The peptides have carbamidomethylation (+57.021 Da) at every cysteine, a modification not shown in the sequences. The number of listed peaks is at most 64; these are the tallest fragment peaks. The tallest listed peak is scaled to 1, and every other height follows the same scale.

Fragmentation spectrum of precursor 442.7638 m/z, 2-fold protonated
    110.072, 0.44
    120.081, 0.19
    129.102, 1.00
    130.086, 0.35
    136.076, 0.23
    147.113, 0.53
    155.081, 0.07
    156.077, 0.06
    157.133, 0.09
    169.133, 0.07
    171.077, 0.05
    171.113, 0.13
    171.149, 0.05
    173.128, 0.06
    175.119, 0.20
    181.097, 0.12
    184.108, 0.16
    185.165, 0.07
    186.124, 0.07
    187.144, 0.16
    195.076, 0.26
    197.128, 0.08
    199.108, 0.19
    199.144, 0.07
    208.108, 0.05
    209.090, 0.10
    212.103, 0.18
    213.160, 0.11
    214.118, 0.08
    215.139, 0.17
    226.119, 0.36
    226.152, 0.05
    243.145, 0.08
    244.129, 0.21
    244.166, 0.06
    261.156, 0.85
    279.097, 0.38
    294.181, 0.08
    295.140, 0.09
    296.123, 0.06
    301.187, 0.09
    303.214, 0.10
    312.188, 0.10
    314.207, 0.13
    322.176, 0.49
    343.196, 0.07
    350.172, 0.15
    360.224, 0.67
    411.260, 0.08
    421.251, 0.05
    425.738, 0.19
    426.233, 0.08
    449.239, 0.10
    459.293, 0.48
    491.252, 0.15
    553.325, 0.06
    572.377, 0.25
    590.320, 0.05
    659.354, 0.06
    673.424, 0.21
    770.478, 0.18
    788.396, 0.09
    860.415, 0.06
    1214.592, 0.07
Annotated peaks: y1 +K at 147.113 | y2 +N at 261.156 | y3 +V at 360.224 | y4 +V at 459.293 | y5 +L at 572.377 | y6 +T at 673.424 | y7 +P at 770.478 | b2 +NP at 212.103 | b4 +TL at 426.233 | y1-H2O at 129.102 | y1-NH3 at 130.086 | y2-H2O at 243.145 | y2-NH3 at 244.129 | y3-NH3 at 343.196 | b2-NH3 at 195.076 | b3-H2O at 295.140 | b3-NH3 at 296.123 | a2 at 184.108 | internal PT-CO at 171.113 | internal VV-CO at 171.149 | internal PT-H2O at 181.097 | internal LV-CO at 185.165 | internal VN-CO at 186.124 | internal TL-CO at 187.144 | internal TL-H2O at 197.128 | internal PT at 199.108 | internal VV at 199.144 | internal LV at 213.160 | internal VN at 214.118 | internal TL at 215.139 | internal TLV at 314.207 | internal PTLV at 411.260
Proposed peptide: NPTLVVNK
Est. probability: 0.99
Modified residues: none
Formula: C39H69N11O12
Monoisotopic mass: 883.5127 Da
Precursor mass error: +0.4 ppm
Share of listed intensity explained: 62%
Neutral mass: 883.513 Da

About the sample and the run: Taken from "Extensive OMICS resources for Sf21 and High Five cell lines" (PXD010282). Species in the dataset: Spodoptera frugiperda and Trichoplusia ni. Sample details: strain: Sf21; material: cells; extract: tryptic peptides, high pH reversed-phase prefractionated; method: MaxQuant Andromeda peak list, HCD FTMS. Proteolysis: trypsin. The peak lists were processed by MaxQuant, which moves fragments of known charge to their 1+ m/z.